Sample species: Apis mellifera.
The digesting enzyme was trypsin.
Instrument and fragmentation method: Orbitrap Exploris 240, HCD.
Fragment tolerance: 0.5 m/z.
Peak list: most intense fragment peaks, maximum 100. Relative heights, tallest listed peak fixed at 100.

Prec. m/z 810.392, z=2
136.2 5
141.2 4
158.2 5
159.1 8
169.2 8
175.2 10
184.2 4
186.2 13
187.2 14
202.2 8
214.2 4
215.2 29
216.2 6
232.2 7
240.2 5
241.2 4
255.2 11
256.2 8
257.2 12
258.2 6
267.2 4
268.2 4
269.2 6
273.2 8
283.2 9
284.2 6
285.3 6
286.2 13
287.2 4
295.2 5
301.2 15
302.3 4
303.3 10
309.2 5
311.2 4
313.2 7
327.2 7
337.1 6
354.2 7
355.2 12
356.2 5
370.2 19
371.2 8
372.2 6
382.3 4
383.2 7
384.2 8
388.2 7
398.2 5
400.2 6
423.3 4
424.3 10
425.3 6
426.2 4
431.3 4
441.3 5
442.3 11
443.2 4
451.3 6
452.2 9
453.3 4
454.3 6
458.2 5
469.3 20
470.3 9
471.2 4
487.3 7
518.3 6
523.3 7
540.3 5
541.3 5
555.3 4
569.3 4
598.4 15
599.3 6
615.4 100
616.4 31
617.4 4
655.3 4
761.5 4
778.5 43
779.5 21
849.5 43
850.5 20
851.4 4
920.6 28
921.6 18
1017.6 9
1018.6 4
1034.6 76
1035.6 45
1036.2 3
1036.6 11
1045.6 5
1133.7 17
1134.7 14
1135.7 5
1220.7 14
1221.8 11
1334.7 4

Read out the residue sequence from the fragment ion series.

The precursor ion (m/z 810.392, charge 2+) has a neutral mass of 1618.769 Da.

y-ion ladder, read starting at the C-terminus, from H2O plus a proton (19.018):
y1 175.2: +156.2 = R
y2 232.2: +57.0 = G
y3 303.3: +71.1 = A
y4 431.3: +128.0 = K/Q
y5 518.3: +87.0 = S
y6 615.4: +97.1 = P
y7 778.5: +163.1 = Y
y8 849.5: +71.0 = A
y9 920.6: +71.1 = A
y10 1034.6: +114.0 = N
y11 1133.7: +99.1 = V
y12 1220.7: +87.0 = S
y13 1334.7: +114.0 = N
Gap between the last y ion and the whole peptide (MH+): 285.1 = a gap that fits E + R, or V + W (order open)

Reading from the N-terminal end, the b series starts at a proton (1.007):
b2 215.2: +214.2 = a gap that fits D + V, or L/I + T (order open)
b3 286.2: +71.0 = A
b5 487.3: +201.1 = a gap that fits N + S (order open)

What the steps support is (214.2 Da)ANSVNAAYPS(K/Q)AGR; they leave the rest open.

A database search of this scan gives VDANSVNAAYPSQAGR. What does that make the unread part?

214.2 Da is VD, whose residues add up to 214.095.
The whole peptide comes to 1618.770 Da, against 1618.769 measured.

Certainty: 0.99
Identified fragments: y_6+ (615.4); y_10+ (1034.6); y_10+ isotope (1035.6); y_7+ (778.5); y_8+ (849.5); y_6+ isotope (616.4); b_2+ (215.2); y_9+ (920.6); y_7+ isotope (779.5); y_8+ isotope (850.5); b_5-H2O+ (469.3); y_9+ isotope (921.6); y_11+ (1133.7); y_6-NH3+ (598.4); y_11+ isotope (1134.7); a_2+ (187.2); y_12+ (1220.7); b_3+ (286.2); y_12+ isotope (1221.8); y_3+ (303.3); y_1+ (175.2); y_10-NH3+ (1017.6); y_2+ (232.2); b_4-NH3+ (383.2); b_5+ (487.3); y_6-NH3+ isotope (599.3); y_5+ (518.3); y_1-NH3+ (158.2); immonium Y (136.2); b_3-H2O+ (268.2); b_6-NH3+ (569.3); y_2-H2O+ (214.2); y_13+ (1334.7); y_10-NH3+ isotope (1018.6); b_4-H2O+ (382.3); y_4+ (431.3)